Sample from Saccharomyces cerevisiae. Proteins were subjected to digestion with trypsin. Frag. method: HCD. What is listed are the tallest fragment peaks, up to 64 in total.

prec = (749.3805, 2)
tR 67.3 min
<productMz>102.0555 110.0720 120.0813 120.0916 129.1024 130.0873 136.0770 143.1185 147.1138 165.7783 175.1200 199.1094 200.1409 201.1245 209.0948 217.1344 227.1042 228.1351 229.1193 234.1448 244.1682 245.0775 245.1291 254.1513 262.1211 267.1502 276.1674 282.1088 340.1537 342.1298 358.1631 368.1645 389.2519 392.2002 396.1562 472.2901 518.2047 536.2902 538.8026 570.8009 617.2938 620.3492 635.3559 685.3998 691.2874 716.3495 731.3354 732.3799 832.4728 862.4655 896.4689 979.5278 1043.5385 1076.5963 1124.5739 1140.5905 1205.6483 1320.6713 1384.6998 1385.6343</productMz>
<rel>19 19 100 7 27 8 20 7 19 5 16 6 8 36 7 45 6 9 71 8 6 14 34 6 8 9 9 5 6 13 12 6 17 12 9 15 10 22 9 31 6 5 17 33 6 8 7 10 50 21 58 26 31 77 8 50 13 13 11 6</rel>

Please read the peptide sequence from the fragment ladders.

The 2+ precursor at m/z 749.3805 corresponds to a neutral mass of 1496.746 Da.

y ions, from the C-terminus, starting at water plus a proton (19.018):
y1 175.1200: +156.1022 = R
y2 276.1674: +101.0474 = T
y3 389.2519: +113.0845 = L/I
y4 536.2902: +147.0383 = M(+15.99)
y5 635.3559: +99.0657 = V
y7 896.4689: +261.1130 = possibly F + N (order not shown)
y8 1043.5385: +147.0696 = F
y9 1140.5905: +97.0520 = P
Beyond the last y ion, up to the whole peptide (MH+): 357.16 = a gap (residues unknown)

b series, read from the N-terminus, beginning at a proton (1.007):
b2 229.1193: +228.1120 = possibly D + L/I, or E + V, or M + P (order not shown)
b3 358.1631: +129.0438 = E

From these steps alone: (228.1120 Da)EPF(261.1130 Da)VM[Oxidation]LTR. Leu and Ile weigh the same, so both are written L.

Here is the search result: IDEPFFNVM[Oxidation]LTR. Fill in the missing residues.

The gap of 228.1120 is ID, calculated 228.111.
The gap of 261.1130 is FN, calculated 261.111.
Its calculated mass is 1496.733 Da, and the precursor gives 1496.746.

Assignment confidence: 99%
Assigned peaks: 102.0555 is Imm-E | 120.0813 is Imm-F | 175.1200 is y(1)+ | 199.1094 is internal EP-CO | 201.1245 is a(2)+ | 209.0948 is internal EP-H2O | 217.1344 is internal PF-CO | 227.1042 is internal EP | 229.1193 is b(2)+ | 245.0775 is internal DE | 245.1291 is internal PF | 262.1211 is internal FN | 276.1674 is y(2)+ | 340.1537 is b(3)-H2O+ | 342.1298 is internal DEP | 358.1631 is b(3)+ | 389.2519 is y(3)+ | 392.2002 is internal PFF | 472.2901 is y(4)-CH4SO+ | 536.2902 is y(4)+ | 538.8026 is y(9)-CH4SO++ | 570.8009 is y(9)++ | 635.3559 is y(5)+ | 685.3998 is y(6)-CH4SO+ | 732.3799 is y(6)-NH3+ | 832.4728 is y(7)-CH4SO+ | 896.4689 is y(7)+ | 1043.5385 is y(8)+ | 1076.5963 is y(9)-CH4SO+ | 1140.5905 is y(9)+ | 1320.6713 is y(11)-CH4SO+